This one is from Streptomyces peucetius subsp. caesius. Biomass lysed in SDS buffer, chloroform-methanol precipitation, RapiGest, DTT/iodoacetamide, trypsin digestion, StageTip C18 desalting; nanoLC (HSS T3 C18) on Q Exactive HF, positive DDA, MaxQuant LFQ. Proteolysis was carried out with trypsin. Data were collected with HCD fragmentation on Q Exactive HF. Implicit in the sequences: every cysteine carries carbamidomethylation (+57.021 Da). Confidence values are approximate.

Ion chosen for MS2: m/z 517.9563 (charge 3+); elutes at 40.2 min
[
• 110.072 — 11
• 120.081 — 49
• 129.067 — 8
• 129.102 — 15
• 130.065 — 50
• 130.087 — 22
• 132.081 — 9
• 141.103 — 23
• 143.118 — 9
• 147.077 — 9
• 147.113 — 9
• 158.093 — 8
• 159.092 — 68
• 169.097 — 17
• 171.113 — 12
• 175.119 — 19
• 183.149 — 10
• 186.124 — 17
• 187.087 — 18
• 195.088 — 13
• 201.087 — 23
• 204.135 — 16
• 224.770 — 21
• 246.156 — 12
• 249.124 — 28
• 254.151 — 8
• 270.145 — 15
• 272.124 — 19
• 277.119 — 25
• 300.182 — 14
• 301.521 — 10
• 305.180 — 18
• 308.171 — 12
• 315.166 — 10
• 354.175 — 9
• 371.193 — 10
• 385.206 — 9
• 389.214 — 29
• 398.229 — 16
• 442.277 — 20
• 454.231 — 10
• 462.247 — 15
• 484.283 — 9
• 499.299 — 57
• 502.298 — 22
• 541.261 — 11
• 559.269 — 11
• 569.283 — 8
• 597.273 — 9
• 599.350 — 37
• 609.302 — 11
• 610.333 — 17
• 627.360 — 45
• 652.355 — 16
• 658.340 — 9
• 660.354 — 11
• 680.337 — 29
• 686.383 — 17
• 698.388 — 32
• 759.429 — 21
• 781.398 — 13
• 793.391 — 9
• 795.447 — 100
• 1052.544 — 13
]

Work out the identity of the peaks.
175.119 -> y1 +R | 246.156 -> y2 +A | 442.277 -> y4 +PV | 499.299 -> y5 +G | 627.360 -> y6 +Q | 698.388 -> y7 +A | 795.447 -> y8 +P | 398.229 -> y8²⁺ | 559.269 -> b6 | 658.340 -> b7 +V | 158.093 -> y1-NH3 | 610.333 -> y6-NH3 | 270.145 -> b3-H2O | 541.261 -> b6-H2O | 147.077 -> a2 | 254.151 -> int(GPV) | 272.124 -> int(AEA) | 354.175 -> int(PAQG) | 371.193 -> int(AEAV) | 385.206 -> int(LAEA)

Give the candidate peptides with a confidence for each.
SSLAEAVVPAQGPVAR (99%)

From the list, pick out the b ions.
b6 and b7.

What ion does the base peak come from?
The ion y8 gives the peak at m/z 795.447; it corresponds to the last 8 residues (PAQGPVAR), charge 1+.

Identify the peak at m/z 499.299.
The signal at m/z 499.299 corresponds to y5, namely the last 5 residues (GPVAR), charge 1+.

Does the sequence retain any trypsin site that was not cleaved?
Missed cleavages: none.